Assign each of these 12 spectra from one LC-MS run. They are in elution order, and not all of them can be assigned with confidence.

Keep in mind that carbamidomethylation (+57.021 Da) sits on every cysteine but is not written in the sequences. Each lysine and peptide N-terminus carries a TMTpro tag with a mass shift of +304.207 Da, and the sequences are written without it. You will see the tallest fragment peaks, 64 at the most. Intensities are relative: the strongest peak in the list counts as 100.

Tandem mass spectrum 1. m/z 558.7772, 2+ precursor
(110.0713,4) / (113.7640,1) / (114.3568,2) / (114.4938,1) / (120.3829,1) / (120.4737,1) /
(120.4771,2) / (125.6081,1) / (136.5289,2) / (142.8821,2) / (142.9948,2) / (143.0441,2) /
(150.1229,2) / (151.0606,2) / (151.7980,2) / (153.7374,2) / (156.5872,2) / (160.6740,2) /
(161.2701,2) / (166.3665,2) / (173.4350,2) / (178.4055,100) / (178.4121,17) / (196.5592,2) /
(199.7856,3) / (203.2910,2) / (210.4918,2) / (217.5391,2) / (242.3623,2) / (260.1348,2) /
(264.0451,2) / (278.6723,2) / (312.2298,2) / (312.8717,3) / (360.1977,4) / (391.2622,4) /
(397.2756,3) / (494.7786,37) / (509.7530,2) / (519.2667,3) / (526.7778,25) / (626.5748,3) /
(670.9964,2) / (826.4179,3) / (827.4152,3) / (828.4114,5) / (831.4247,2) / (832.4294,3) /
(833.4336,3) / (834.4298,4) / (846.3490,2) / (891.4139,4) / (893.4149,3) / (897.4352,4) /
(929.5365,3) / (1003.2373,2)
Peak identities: none
Call: unassigned

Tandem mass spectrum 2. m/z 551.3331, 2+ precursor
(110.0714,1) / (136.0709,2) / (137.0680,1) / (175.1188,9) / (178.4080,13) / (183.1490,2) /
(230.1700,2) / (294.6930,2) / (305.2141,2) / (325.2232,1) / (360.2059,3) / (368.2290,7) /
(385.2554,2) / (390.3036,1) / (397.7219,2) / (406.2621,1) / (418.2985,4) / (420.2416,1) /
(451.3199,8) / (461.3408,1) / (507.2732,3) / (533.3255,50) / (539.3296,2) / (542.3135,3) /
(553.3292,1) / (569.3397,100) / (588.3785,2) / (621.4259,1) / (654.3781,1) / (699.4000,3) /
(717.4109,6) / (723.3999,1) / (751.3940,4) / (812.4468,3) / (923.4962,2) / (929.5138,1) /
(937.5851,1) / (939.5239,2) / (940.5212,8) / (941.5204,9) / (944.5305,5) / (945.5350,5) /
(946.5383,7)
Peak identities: none
Call: unassigned

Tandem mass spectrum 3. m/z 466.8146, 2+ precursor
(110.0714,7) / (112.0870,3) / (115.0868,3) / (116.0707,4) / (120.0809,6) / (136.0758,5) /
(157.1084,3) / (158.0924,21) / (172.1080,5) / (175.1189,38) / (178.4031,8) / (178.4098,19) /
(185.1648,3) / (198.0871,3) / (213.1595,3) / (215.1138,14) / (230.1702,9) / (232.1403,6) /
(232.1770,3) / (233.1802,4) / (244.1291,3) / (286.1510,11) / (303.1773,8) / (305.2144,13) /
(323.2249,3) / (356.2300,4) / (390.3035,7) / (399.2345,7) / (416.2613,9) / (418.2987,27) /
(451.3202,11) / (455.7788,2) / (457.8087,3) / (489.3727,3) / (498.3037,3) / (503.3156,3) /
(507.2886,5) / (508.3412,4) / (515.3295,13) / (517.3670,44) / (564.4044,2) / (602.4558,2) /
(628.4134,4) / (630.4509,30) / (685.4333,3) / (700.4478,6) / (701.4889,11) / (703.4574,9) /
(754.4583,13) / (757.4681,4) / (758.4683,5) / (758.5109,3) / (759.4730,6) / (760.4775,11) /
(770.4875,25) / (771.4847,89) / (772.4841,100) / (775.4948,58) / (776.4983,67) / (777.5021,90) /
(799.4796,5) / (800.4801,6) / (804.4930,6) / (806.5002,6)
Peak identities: none
Call: no peptide assigned

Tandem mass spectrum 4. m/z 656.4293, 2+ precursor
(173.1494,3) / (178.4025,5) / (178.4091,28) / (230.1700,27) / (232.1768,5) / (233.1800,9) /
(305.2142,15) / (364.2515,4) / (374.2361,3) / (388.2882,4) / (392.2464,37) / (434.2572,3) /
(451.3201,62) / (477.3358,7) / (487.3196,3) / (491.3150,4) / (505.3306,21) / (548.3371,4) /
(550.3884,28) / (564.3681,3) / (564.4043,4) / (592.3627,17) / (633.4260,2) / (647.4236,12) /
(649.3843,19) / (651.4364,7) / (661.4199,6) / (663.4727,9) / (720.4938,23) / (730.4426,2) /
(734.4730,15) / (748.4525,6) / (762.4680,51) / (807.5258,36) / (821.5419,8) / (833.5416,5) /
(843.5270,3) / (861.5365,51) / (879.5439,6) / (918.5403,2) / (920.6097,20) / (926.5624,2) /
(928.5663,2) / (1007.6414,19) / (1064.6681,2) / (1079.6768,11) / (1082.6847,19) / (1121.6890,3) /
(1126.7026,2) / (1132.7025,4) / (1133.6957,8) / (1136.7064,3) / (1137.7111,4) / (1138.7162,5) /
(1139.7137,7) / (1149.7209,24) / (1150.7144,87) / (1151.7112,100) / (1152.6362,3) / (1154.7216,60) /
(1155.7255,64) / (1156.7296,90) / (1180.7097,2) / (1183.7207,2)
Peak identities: y1 451.32, y2 550.39, y3 663.47, y4 720.49, y5 807.53, y6 920.61, b1 392.25, b2 505.33, b3 592.36, b4 649.38, b5 762.47, b6 861.54, b2-H2O 487.32, b6-H2O 843.53, a1 364.25, a2 477.34, a3 564.37, a5 734.47, a6 833.54, prec-H2O++ 647.42, intact tag 305.21
Call: SISGLVK, probability 90%

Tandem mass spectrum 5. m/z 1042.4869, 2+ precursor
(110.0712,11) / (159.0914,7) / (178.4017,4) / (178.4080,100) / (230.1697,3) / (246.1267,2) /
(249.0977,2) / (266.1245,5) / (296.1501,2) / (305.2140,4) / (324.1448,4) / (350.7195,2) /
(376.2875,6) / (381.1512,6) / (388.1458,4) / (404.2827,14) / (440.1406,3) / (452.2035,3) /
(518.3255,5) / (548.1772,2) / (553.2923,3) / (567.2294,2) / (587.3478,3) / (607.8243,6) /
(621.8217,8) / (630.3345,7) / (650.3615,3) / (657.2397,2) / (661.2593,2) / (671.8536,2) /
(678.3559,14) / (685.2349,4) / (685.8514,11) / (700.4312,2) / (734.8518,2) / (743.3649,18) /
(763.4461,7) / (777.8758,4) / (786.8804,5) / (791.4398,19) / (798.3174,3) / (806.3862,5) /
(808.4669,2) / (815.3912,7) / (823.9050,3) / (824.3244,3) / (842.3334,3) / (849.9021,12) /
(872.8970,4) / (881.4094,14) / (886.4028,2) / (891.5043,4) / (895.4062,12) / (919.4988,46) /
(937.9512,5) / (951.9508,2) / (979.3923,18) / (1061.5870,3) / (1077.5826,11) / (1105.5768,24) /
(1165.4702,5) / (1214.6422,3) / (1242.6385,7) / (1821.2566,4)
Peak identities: none
Call: unassigned

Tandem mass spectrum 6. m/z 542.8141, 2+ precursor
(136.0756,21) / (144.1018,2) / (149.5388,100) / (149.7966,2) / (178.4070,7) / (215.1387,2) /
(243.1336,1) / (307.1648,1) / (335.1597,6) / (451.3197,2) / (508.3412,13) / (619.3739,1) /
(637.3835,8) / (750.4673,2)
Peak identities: none
Call: unknown

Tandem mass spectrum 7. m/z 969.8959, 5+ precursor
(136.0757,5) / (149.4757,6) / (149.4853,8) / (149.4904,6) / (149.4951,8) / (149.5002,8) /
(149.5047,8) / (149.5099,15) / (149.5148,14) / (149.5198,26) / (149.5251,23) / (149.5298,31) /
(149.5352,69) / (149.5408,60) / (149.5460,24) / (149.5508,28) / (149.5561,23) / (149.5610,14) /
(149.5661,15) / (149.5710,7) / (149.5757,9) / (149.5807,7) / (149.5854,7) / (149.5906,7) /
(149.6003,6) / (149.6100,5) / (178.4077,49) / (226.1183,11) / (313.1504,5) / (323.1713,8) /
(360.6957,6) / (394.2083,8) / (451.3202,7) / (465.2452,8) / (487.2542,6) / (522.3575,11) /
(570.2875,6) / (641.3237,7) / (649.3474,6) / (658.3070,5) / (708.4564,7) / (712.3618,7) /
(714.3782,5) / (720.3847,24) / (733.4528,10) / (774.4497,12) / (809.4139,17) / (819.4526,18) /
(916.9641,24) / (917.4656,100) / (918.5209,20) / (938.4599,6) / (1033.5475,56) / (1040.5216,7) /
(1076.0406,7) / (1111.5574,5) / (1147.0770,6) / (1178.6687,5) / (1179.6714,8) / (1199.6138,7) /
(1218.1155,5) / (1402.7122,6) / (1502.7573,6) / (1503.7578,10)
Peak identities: none
Call: no reliable match

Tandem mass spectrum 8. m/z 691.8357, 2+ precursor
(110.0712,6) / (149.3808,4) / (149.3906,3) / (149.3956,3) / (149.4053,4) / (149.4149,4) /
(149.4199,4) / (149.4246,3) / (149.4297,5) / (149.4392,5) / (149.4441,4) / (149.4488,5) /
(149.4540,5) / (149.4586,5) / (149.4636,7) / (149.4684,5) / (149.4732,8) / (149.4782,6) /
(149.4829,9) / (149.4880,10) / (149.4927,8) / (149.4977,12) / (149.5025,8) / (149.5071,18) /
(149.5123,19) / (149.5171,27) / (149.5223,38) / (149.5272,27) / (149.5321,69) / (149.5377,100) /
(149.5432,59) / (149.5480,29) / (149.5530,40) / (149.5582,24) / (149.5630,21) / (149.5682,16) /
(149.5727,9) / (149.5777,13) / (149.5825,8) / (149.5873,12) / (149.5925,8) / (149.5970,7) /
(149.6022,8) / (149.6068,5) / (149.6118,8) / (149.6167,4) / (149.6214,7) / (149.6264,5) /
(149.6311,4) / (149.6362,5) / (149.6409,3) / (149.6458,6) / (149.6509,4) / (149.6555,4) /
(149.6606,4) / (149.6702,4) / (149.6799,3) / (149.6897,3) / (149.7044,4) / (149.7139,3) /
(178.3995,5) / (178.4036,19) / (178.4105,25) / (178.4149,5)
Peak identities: none
Call: none found

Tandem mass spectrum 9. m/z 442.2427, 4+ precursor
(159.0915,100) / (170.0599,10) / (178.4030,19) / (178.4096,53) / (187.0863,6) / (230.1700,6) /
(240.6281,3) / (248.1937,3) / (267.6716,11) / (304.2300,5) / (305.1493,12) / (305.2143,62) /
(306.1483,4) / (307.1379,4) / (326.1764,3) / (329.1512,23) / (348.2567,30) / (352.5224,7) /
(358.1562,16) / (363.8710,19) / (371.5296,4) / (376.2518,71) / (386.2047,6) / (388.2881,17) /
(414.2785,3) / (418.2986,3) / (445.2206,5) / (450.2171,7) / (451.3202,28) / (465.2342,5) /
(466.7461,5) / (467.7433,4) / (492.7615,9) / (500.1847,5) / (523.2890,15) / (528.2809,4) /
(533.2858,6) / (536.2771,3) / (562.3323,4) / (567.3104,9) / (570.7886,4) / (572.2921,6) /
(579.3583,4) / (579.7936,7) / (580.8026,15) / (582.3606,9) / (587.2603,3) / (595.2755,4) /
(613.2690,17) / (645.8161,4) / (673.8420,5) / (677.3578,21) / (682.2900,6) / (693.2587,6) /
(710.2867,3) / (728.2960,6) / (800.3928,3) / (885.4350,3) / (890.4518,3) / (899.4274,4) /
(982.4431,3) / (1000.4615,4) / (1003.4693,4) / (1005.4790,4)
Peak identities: none
Call: not identified

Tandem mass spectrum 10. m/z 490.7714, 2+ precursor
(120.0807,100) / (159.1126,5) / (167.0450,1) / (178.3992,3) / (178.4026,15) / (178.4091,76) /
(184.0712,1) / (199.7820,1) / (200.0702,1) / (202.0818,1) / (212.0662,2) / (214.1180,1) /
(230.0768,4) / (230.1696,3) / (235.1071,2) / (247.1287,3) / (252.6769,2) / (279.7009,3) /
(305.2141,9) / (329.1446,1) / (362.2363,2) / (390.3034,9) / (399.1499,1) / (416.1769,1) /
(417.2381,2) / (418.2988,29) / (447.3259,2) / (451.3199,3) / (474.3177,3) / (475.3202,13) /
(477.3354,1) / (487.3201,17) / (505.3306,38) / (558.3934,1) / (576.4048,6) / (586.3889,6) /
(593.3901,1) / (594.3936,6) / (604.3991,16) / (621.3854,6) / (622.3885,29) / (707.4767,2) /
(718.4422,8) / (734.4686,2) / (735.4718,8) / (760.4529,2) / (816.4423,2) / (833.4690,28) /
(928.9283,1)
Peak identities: none
Call: unknown

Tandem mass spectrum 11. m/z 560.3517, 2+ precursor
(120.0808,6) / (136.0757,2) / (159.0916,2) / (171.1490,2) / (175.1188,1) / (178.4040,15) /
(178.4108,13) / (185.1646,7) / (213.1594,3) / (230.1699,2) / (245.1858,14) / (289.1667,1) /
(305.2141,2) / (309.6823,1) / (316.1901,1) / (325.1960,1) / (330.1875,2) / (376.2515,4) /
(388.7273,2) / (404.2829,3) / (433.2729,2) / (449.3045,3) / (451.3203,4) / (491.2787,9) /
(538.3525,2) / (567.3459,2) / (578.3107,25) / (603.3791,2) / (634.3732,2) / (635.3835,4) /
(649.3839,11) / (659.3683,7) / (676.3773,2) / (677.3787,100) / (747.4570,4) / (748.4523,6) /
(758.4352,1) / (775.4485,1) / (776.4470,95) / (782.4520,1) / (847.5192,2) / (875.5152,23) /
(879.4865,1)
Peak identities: none
Call: none found

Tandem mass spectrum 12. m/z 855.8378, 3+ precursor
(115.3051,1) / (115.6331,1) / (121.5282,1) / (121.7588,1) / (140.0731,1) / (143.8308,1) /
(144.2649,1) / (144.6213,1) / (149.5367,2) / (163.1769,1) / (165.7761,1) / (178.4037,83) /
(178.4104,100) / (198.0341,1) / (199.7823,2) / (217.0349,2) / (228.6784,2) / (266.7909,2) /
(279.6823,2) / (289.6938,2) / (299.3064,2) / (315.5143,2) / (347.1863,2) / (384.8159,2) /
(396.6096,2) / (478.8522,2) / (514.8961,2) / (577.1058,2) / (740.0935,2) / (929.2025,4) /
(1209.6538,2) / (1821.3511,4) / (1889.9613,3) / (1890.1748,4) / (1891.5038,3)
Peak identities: none
Call: unidentified

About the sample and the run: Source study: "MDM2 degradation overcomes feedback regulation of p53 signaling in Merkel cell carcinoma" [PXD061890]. Organism of origin: Homo sapiens. Enzymatic digestion was performed using trypsin. Acquired on Orbitrap Fusion Lumos with HCD.